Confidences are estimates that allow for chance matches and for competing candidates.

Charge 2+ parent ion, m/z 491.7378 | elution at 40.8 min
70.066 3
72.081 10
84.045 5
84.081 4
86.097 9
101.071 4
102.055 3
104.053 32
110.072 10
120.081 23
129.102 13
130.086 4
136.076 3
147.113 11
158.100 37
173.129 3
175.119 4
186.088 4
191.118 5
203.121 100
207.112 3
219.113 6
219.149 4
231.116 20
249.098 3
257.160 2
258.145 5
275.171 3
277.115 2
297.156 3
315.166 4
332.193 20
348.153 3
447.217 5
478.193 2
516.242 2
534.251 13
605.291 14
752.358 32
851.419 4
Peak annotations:
| m/z | ion |
|---|---|
| 147.113 | y1 |
| 275.171 | y2 |
| 332.193 | y3 |
| 447.217 | y4 |
| 534.251 | y5 |
| 605.291 | y6 |
| 752.358 | y7 |
| 851.419 | y8 |
| 231.116 | b2 |
| 129.102 | y1-H2O |
| 130.086 | y1-NH3 |
| 257.160 | y2-H2O |
| 258.145 | y2-NH3 |
| 315.166 | y3-NH3 |
| 516.242 | y5-H2O |
| 203.121 | a2 |
| 186.088 | GQ internal |
| 191.118 | FA-CO internal |
| 219.113 | FA internal |
| 72.081 | Imm-V |
| 84.045 | Imm-Q-NH3 |
| 84.081 | Imm-K-NH3 |
| 101.071 | Imm-Q |
| 104.053 | Imm-M |
| 120.081 | Imm-F |
Possible sequences:
* MVFASDGQK (prob. 99%)
Modified residues: none; Calculated mass: 981.4590 Da; Precursor error: +2.1 ppm; Bonds covered: 8 of 8; Neutral mass: 981.461 Da; Residues the ladder does not order: none

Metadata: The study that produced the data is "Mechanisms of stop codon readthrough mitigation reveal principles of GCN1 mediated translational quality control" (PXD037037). Species in the dataset: Caenorhabditis elegans and Homo sapiens. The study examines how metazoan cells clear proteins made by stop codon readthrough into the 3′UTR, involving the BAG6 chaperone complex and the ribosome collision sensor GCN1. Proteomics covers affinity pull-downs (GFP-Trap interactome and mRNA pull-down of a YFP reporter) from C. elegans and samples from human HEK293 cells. Cleavage enzyme: trypsin. Acquired on Q Exactive HF with HCD.